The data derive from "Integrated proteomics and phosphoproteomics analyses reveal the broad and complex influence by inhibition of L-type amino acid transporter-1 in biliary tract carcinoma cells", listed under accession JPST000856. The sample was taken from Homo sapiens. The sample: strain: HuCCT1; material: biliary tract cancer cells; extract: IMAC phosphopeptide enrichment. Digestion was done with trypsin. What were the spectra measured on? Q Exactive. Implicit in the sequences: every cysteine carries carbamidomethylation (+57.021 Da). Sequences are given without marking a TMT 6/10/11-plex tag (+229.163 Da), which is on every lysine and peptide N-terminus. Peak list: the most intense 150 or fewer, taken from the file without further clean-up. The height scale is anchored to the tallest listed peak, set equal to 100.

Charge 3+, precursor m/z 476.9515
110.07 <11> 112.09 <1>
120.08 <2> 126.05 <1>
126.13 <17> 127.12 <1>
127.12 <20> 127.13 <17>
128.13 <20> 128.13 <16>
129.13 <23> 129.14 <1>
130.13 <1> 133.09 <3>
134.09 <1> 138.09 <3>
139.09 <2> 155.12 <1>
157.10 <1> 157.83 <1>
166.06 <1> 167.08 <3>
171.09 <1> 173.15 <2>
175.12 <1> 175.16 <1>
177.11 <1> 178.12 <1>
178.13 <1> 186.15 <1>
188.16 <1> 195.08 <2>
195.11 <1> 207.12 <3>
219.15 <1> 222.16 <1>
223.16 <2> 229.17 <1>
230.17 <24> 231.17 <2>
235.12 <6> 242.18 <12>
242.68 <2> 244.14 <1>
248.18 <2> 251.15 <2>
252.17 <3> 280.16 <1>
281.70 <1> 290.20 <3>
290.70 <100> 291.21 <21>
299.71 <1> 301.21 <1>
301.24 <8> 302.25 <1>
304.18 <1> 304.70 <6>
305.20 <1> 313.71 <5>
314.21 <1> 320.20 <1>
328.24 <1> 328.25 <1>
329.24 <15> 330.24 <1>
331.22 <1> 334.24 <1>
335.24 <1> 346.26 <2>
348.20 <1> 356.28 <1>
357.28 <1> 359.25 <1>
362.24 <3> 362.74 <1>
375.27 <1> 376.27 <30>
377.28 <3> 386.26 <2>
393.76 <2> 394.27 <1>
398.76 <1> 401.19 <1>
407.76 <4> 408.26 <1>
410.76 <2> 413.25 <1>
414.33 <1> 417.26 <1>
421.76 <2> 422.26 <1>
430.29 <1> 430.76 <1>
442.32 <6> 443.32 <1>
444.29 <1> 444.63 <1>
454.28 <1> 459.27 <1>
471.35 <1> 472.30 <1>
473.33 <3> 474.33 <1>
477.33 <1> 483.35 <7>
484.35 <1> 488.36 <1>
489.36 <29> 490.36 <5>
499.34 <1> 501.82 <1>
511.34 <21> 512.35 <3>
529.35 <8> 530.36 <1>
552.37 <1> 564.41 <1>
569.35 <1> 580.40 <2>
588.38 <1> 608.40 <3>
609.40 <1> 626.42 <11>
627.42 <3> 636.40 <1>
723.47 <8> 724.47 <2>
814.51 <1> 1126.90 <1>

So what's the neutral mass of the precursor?
The m/z less the proton mass (1.00728), all multiplied by 3, is 1427.833 Da.

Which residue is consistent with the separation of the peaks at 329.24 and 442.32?
The gap comes to 113.08. The residue that fits is leucine or isoleucine (L/I), residue mass 113.08.

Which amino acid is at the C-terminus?
The residue is lysine (K).

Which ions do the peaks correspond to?
* 376.27 = y_1
* 489.36 = y_2
* 626.42 = y_3
* 313.71 = y_3^2+
* 723.47 = y_4
* 362.24 = y_4^2+
* 410.76 = y_5^2+
* 329.24 = b_1
* 442.32 = b_2
* 359.25 = y_1-NH3
* 471.35 = y_2-H2O
* 501.82 = y_7-H3PO4^2+
* 511.34 = b_3-H3PO4
* 608.40 = b_4-H3PO4
* 421.76 = b_6-H3PO4^2+
* 301.24 = a_1
* 414.33 = a_2
* 444.29 = parent-H3PO4^3+
* 195.11 = int. PP
* 207.12 = int. PH-CO
* 223.16 = int. HI-CO
* 235.12 = int. PH
* 251.15 = int. HI
* 348.20 = int. PHI
* 110.07 = imm. H
* 230.17 = tag ion
* 126.13 = tag reporter
* 127.12 = tag reporter
* 127.12 = tag reporter
* 127.13 = tag reporter
* 128.13 = tag reporter
* 128.13 = tag reporter
* 129.13 = tag reporter
* 129.14 = tag reporter
* 130.13 = tag reporter
* 231.17 = tag ion 13C
* 302.25 = a_1 13C
* 314.21 = y_3^2+ 13C
* 330.24 = b_1 13C
* 362.74 = y_4^2+ 13C
* 377.28 = y_1 13C
* 422.26 = b_6-H3PO4^2+ 13C
* 443.32 = b_2 13C
* 444.63 = parent-H3PO4^3+ 13C
* 490.36 = y_2 13C
* 512.35 = b_3-H3PO4 13C
* 609.40 = b_4-H3PO4 13C
* 627.42 = y_3 13C
* 724.47 = y_4 13C

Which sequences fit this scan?
VLS(ph)PPHIK [0.99]